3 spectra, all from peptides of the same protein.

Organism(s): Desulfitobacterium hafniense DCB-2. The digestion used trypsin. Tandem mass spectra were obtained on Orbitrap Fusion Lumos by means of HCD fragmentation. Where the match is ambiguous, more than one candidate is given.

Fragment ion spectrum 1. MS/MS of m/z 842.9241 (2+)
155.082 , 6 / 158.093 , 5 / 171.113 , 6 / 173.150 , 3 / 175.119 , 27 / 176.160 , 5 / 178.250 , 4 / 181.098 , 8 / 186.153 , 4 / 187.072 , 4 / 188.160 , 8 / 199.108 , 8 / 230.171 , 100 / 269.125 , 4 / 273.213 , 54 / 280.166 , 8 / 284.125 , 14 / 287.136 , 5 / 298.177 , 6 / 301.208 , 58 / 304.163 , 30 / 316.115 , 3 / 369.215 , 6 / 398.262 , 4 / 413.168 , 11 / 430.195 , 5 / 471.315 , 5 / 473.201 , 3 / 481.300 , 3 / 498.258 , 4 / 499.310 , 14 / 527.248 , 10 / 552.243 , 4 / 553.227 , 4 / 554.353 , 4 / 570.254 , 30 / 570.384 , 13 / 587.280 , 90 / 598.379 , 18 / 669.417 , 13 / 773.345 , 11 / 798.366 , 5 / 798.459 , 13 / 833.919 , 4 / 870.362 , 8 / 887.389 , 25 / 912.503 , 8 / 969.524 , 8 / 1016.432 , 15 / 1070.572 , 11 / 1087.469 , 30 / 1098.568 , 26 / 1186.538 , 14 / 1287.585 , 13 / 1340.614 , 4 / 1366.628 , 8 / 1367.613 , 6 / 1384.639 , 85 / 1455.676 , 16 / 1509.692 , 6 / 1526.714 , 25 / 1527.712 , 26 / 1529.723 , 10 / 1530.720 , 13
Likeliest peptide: [TMT6plex]-APTVAENGEPGEER
Certainty: 99%
Competing matches: -
Fragment assignments:
int. PG 155.082
y1-NH3 158.093
int. VA 171.113
y1 175.119
int. PT-H2O 181.098
int. GE 187.072
int. PT 199.108
cleaved tag 230.171
a1 273.213
int. PTV-H2O 280.166
int. GEP 284.125
y2-NH3 287.136
int. PTV 298.177
b1 301.208
y2 304.163
int. GEE 316.115
int. PTVA 369.215
b2 398.262
int. EPGE 413.168
a3 471.315
y4-NH3 473.201
b3-H2O 481.300
int. PTVAE 498.258
b3 499.310
y5-NH3 570.254
a4 570.384
y5 587.280
b4 598.379
b5 669.417
y7 773.345
b6 798.459
precursor-H2O++ 833.919
y8-NH3 870.362
y8 887.389
b7 912.503
b8 969.524
y9 1016.432
a9 1070.572
y10 1087.469
b9 1098.568
y11 1186.538
y12 1287.585
y13-H2O 1366.628
y13-NH3 1367.613
y13 1384.639

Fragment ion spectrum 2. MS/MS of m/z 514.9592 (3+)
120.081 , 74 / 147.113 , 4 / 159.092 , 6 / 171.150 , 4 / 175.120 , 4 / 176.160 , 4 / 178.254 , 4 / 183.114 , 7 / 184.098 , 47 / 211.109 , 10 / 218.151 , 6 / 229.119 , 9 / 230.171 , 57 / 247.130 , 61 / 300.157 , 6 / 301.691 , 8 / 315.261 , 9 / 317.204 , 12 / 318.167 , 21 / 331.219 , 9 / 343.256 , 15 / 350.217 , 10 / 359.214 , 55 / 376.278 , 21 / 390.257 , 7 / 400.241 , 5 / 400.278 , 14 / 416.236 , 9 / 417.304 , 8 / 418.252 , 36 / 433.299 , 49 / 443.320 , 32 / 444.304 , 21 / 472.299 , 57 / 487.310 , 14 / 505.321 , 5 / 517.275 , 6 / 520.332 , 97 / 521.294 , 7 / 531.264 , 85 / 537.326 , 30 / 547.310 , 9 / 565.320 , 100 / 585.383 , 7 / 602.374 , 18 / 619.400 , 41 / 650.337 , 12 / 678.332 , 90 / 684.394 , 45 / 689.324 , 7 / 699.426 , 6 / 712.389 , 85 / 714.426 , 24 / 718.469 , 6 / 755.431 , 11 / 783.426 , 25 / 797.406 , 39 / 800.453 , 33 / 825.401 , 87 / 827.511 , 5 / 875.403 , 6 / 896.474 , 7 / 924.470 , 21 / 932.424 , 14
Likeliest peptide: [TMT6plex]-EGDFFVVSGK[TMT6plex]
Certainty: 99%
Competing matches: -
Fragment assignments:
imm F 120.081
cleaved tag 230.171
y4-NH3++ 301.691
a1 331.219
b1 359.214
y1 376.278
b2 416.236
y2 433.299
y3 520.332
b3 531.264
y4-NH3 602.374
y4 619.400
a4 650.337
b4 678.332
y5 718.469
a5 797.406
b5 825.401
a6 896.474
b6 924.470

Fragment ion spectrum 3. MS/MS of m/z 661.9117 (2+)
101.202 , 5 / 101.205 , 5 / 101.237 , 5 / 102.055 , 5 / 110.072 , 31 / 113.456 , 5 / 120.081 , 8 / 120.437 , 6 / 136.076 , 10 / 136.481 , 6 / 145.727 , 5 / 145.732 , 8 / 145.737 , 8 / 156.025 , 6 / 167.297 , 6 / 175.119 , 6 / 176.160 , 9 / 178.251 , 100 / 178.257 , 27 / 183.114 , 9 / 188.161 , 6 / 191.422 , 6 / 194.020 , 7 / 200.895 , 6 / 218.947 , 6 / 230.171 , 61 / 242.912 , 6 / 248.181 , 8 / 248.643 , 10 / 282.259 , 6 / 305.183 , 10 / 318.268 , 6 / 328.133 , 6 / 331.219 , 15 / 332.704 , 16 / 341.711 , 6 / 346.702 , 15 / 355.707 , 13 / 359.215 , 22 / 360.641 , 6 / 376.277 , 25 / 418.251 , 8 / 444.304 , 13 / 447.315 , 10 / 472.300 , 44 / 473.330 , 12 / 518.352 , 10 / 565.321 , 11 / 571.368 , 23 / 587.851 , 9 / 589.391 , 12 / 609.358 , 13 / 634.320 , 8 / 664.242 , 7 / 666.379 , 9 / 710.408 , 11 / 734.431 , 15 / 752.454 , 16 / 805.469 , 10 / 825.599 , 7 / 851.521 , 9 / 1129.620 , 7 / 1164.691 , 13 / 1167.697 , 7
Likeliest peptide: [TMT6plex]-ELVYAAAK[TMT6plex]
Certainty: 99%
Competing matches: -
Fragment assignments:
imm E 102.055
imm Y 136.076
cleaved tag 230.171
a1 331.219
b1 359.215
y1 376.277
a2 444.304
y2 447.315
b2 472.300
y3 518.352
b3 571.368
y4 589.391
b4 734.431
y5 752.454
b5 805.469
y6 851.521

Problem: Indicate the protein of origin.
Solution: GTPase Obg (obg, B8FUR9).

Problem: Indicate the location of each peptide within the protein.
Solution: APTVAENGEPGEER (136-149), ELVYAAAK (319-326), EGDFFVVSGK (360-369).

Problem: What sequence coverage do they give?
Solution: 8%, that is 32 of 424 residues.